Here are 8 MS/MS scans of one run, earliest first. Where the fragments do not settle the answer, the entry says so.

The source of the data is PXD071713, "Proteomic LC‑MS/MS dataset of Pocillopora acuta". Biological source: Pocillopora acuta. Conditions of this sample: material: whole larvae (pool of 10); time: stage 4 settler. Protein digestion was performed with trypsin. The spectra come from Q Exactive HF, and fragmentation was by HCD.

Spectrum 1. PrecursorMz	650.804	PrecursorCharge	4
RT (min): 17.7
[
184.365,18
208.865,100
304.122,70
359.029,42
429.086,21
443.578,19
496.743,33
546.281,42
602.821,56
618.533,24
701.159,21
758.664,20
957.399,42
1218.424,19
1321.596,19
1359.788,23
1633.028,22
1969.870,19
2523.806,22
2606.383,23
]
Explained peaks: 496.74 [b(9)^2] | 546.28 [b(10)^2] | 602.82 [b(11)^2] | 957.40 [y(8)] | 1969.87 [y(18)]
Rank 1: LNQHHPGHAVIFM[Oxidation]GSPSDVDHC[Carbamidomethyl]K as its M+1 isotope
Confidence: 60%
Next best: none of these (40%)
Neutral mass: 2599.187 Da (M+1 peak)

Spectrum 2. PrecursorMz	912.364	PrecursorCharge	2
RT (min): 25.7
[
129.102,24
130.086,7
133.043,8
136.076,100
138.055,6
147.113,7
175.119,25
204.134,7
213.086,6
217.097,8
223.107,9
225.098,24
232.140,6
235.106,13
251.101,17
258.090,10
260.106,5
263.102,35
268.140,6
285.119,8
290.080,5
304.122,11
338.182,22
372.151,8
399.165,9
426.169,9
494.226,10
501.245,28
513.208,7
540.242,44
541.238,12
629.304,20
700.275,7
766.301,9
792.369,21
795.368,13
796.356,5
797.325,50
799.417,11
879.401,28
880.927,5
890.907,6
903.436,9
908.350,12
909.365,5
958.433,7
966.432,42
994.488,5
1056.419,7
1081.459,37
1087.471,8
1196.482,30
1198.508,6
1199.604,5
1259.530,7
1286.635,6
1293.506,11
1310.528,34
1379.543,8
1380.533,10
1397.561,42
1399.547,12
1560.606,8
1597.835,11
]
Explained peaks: 136.08 [imm(Y)] | 175.12 [y(1)] | 223.11 [internal YS-CO] | 235.11 [a(2)] | 251.10 [internal YS] | 263.10 [b(2)] | 338.18 [y(2)] | 426.17 [b(3)] | 501.25 [y(3)] | 541.24 [y(8)^2] | 629.30 [y(4)] | 792.37 [y(5)] | 879.40 [y(6)] | 966.43 [y(7)] | 1081.46 [y(8)] | 1196.48 [y(9)] | 1293.51 [y(10)-NH3] | 1310.53 [y(10)] | 1379.54 [y(11)-H2O] | 1380.53 [y(11)-NH3] | 1397.56 [y(11)]
Rank 1: FDYSNDDSSYQYYR as its M+1 isotope
Confidence: 99%
Elemental formula: C81H103N19O30 | Backbone bonds with an ion: 12 of 13 | Neutral mass: 1822.713 Da (M+1 peak)

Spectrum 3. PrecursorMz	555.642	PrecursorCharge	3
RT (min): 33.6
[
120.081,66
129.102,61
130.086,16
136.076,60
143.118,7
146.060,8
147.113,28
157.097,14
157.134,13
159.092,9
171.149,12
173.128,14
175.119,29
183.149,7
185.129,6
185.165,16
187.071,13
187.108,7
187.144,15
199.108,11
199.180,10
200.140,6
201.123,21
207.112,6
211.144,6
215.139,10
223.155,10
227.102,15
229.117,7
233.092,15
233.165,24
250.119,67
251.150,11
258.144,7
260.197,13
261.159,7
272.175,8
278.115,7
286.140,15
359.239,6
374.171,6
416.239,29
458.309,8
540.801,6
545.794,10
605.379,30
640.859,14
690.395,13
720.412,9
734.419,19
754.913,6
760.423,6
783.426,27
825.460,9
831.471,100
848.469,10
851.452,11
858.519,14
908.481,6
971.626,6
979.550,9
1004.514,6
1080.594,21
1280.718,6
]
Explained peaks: 120.08 [imm(F)] | 129.10 [a(2)] | 130.09 [y(1)-NH3] | 147.11 [y(1)] | 157.10 [b(2)] | 258.14 [a(3)] | 260.20 [y(2)] | 286.14 [b(3)] | 540.80 [y(9)^2] | 640.86 [y(11)^2] | 690.40 [y(12)^2] | 754.91 [y(13)^2] | 783.43 [y(14)^2] | 851.45 [y(7)] | 979.55 [y(8)] | 1080.59 [y(9)] | 1280.72 [y(11)]
Rank 1: VGEVSITKDDTLFLK
Confidence: 99%
Elemental formula: C75H125N17O25 | Backbone bonds with an ion: 9 of 14 | Neutral mass: 1663.904 Da | Termini: one end was not made by the enzyme

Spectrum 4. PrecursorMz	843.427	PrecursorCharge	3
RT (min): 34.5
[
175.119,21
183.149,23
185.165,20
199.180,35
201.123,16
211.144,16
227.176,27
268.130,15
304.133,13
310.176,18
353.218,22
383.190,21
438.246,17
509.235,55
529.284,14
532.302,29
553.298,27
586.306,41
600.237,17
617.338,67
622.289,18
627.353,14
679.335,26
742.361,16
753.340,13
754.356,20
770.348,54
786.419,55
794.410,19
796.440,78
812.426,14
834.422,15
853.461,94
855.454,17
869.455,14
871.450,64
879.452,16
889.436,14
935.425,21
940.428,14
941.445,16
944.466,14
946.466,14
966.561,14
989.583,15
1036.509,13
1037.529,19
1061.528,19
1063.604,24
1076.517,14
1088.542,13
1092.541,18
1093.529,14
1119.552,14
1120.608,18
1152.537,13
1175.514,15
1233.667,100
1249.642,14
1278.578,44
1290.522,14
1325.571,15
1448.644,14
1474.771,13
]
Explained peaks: 185.17 [a(2)] | 796.44 [b(8)] | 946.47 [b(18)^2] | 1036.51 [y(19)^2] | 1088.54 [y(9)] | 1093.53 [y(20)^2]
Rank 1: LVQNGQGVVDALEDAPEREVMEK as its M+2 isotope
Confidence: 55%
Next best: none of these (45%)
Neutral mass: 2527.259 Da (M+2 peak)

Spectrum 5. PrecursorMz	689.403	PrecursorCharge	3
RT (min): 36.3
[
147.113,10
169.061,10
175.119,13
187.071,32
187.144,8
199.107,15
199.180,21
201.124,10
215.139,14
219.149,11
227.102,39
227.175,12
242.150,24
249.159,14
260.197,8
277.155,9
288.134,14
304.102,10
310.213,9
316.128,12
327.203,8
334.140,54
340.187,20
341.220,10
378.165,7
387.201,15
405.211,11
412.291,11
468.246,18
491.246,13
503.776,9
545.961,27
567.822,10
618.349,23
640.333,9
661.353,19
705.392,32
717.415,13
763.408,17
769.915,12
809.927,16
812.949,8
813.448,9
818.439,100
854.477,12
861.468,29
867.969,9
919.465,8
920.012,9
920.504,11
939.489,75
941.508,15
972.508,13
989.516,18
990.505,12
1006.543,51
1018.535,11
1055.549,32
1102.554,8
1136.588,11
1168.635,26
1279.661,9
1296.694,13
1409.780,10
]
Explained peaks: 175.12 [y(1)] | 199.18 [a(2)] | 227.18 [b(2)] | 310.21 [b(3)-H2O] | 503.78 [y(8)^2] | 567.82 [y(9)^2] | 763.41 [y(12)^2] | 812.95 [y(13)^2] | 813.45 [y(13)^2 13C] | 920.01 [y(15)^2] | 989.52 [y(8)-NH3] | 1006.54 [y(8)]
Rank 1: LLTLVYDIKPELHQNLR as its M+1 isotope
Confidence: 85%
Next best: none of these (15%)
Elemental formula: C95H157N25O26 | Backbone bonds with an ion: 6 of 16 | Neutral mass: 2065.187 Da (M+1 peak)

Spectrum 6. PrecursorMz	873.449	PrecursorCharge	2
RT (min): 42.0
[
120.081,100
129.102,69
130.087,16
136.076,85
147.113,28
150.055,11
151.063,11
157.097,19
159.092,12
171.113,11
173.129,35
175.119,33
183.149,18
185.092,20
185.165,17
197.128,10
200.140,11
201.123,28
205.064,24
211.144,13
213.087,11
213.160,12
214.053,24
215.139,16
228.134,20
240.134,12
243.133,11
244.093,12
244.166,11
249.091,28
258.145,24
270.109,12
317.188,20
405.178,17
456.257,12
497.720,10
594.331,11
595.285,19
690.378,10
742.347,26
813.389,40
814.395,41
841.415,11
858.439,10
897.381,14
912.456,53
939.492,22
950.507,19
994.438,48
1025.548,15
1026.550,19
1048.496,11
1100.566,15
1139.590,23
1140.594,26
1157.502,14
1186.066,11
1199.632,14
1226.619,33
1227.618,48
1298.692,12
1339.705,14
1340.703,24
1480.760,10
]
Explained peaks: 120.08 [imm(F)] | 129.10 [internal VG-CO] | 136.08 [imm(Y)] | 157.10 [internal VG] | 171.11 [internal VA] | 173.13 [a(2)] | 175.12 [y(1)] | 185.17 [internal IV-CO] | 200.14 [internal NI-CO] | 201.12 [b(2)] | 205.06 [internal GM[Oxidation]] | 213.16 [internal IV] | 228.13 [internal NI] | 240.13 [b(3)-H2O] | 258.15 [b(3)] | 317.19 [y(3)] | 405.18 [b(4)] | 595.29 [y(5)] | 742.35 [y(6)] | 813.39 [y(7)] | 814.40 [y(7) 13C] | 912.46 [y(8)] | 1025.55 [y(9)] | 1026.55 [y(9) 13C] | 1139.59 [y(10)] | 1140.59 [y(10) 13C] | 1226.62 [y(11)] | 1227.62 [y(11) 13C] | 1339.71 [y(12)] | 1340.70 [y(12) 13C]
Rank 1: TVGM[Oxidation]LSNIVAFYDAAR as its M+2 isotope
Confidence: 99%
Elemental formula: C77H122N20O24S | Backbone bonds with an ion: 12 of 15 | Neutral mass: 1744.883 Da (M+2 peak)

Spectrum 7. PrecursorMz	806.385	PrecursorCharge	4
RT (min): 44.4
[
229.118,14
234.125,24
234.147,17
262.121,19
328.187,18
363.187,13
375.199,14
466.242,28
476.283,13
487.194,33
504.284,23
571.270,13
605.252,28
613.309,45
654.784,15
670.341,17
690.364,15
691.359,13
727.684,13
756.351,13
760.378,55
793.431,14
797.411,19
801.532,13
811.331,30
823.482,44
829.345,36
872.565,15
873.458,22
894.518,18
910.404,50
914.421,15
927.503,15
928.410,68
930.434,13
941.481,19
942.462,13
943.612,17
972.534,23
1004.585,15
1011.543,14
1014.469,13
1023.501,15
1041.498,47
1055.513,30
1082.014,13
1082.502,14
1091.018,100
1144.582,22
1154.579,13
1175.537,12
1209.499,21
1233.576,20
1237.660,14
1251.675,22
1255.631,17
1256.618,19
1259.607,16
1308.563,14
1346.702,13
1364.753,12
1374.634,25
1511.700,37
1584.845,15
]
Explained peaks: 229.12 [internal EV] | 328.19 [internal DVL] | 466.24 [y(4)] | 487.19 [b(4)] | 571.27 [internal PGSLSE] | 613.31 [y(5)] | 727.68 [y(20)^3] | 756.35 [y(13)^2] | 760.38 [y(6)] | 811.33 [b(8)-H2O] | 829.35 [b(8)] | 873.46 [y(7)] | 910.40 [b(9)-H2O] | 928.41 [b(9)] | 972.53 [y(8)] | 1023.50 [b(10)-H2O] | 1041.50 [b(10)] | 1082.01 [y(20)-H2O^2] | 1082.50 [y(20)-NH3^2] | 1091.02 [y(20)^2] | 1144.58 [y(10)] | 1259.61 [y(11)] | 1374.63 [y(12)] | 1511.70 [y(13)]
Rank 1: SFHDPTGSVIPGSLSEVHDDGDVLFFGSFR as its M+1 isotope
Confidence: 90%
Elemental formula: C145H209N37O47 | Backbone bonds with an ion: 13 of 29 | Neutral mass: 3221.511 Da (M+1 peak)

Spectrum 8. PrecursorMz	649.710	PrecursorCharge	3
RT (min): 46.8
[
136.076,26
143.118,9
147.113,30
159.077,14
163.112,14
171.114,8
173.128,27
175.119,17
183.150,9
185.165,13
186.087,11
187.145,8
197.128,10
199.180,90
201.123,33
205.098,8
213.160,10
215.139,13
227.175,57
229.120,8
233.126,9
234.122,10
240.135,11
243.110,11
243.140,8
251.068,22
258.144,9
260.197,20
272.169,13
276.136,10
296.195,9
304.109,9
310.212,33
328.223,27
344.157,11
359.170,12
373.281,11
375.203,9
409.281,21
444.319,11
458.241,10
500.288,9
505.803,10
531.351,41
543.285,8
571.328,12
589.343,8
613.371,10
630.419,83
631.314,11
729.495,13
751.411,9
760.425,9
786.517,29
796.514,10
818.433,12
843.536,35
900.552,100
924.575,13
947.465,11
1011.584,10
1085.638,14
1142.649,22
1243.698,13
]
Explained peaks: 147.11 [y(1)] | 159.08 [internal TG] | 173.13 [internal TV-CO] | 186.09 [internal GQ] | 187.15 [y(3)^2] | 197.13 [internal IT-H2O] | 199.18 [a(2)] | 201.12 [internal TV] | 205.10 [internal FG] | 215.14 [internal IT] | 227.18 [b(2)] | 240.14 [internal VSA-H2O] | 243.11 [internal GGQ] | 258.14 [internal VSA] | 260.20 [y(2)] | 276.14 [internal FGA] | 310.21 [b(3)-H2O] | 328.22 [b(3)] | 344.16 [internal TGGQ] | 373.28 [y(3)] | 375.20 [internal VFGA] | 409.28 [b(4)-H2O] | 444.32 [y(4)] | 505.80 [y(11)-H2O^2] | 531.35 [y(5)] | 613.37 [b(6)-H2O] | 630.42 [y(6)] | 729.50 [y(7)] | 751.41 [y(17)-NH3^2] | 786.52 [y(8)] | 843.54 [y(9)] | 900.55 [y(10)] | 1011.58 [y(11)-NH3] | 1085.64 [y(12)] | 1142.65 [y(13)] | 1243.70 [y(14)]
Rank 1: IITVFGATGGQGGGVVSALLK as its M+2 isotope
Confidence: 99%
Elemental formula: C88H149N23O26 | Backbone bonds with an ion: 15 of 20 | Neutral mass: 1946.108 Da (M+2 peak)